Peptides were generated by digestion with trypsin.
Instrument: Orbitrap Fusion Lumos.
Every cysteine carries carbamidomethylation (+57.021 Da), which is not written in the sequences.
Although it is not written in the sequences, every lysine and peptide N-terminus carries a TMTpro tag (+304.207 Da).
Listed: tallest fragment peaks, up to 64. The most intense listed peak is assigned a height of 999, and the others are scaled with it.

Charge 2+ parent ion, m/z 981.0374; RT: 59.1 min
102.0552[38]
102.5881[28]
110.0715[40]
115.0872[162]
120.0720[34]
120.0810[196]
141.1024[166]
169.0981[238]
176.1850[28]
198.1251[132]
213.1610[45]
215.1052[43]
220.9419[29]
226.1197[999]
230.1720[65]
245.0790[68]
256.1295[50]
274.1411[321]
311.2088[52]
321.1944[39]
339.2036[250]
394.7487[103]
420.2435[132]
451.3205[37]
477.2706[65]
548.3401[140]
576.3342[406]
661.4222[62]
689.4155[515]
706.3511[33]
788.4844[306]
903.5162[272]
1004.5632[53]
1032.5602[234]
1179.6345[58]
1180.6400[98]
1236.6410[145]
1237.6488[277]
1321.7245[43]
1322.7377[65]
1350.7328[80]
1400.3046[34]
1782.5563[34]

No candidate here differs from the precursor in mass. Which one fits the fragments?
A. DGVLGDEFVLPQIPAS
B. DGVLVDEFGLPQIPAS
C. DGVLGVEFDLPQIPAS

Answer: B

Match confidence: 0.99
Interpreted peaks:
m/z 274.1411: y3 +PAS
m/z 420.2435: b1 +D
m/z 477.2706: b2 +G
m/z 576.3342: b3 +V
m/z 689.4155: b4 +L
m/z 788.4844: b5 +V
m/z 903.5162: b6 +D
m/z 1032.5602: b7 +E
m/z 1179.6345: b8 +F
m/z 1236.6410: b9 +G
m/z 256.1295: y3-H2O
m/z 548.3401: a3
m/z 661.4222: a4
m/z 1004.5632: a7
m/z 141.1024: PA-CO internal
m/z 169.0981: PA internal
m/z 198.1251: PQ-CO internal
m/z 213.1610: VL internal
m/z 215.1052: VD internal
m/z 226.1197: PQ internal
m/z 245.0790: DE internal
m/z 339.2036: LPQ internal
m/z 102.0552: imm(E)
m/z 120.0810: imm(F)